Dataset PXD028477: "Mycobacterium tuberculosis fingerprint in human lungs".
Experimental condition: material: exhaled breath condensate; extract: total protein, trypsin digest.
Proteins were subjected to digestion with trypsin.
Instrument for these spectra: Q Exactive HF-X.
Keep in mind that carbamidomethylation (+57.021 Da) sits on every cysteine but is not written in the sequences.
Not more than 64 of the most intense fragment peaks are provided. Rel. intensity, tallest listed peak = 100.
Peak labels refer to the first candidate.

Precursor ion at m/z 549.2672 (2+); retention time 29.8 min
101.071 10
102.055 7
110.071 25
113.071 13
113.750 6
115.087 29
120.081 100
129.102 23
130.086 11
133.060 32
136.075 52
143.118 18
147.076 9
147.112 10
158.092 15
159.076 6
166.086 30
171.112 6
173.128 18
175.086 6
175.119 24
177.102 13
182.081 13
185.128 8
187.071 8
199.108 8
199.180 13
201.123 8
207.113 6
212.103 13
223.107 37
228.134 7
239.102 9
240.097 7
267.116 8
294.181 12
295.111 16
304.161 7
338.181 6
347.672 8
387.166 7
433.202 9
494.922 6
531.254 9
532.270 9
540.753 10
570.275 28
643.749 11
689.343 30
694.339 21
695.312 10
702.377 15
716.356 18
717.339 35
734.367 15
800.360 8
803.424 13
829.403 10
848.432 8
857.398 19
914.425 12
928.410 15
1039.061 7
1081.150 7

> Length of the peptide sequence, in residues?
Its length is 9 residues.

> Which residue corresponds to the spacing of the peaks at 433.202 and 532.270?
Observed 99.068, residue mass 99.068, matched to valine (V).

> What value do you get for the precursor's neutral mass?
Result 1096.520 Da; calc: (m/z − 1.00728) × 2.

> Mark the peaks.
175.119 [y1 +R], 304.161 [y2 +E], 433.202 [y3 +E], 532.270 [y4 +V], 702.377 [y6 +GI], 803.424 [y7 +T], 295.111 [b2 +M(+15.99)F], 158.092 [y1-NH3], 267.116 [a2], 540.753 [prec-NH3 2+], 102.055 [Imm-E], 120.081 [Imm-F]

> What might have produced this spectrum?
M(+15.99)FTGIVEER [near certain]

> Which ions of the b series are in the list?
b2.

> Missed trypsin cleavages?
Missed cleavages: none.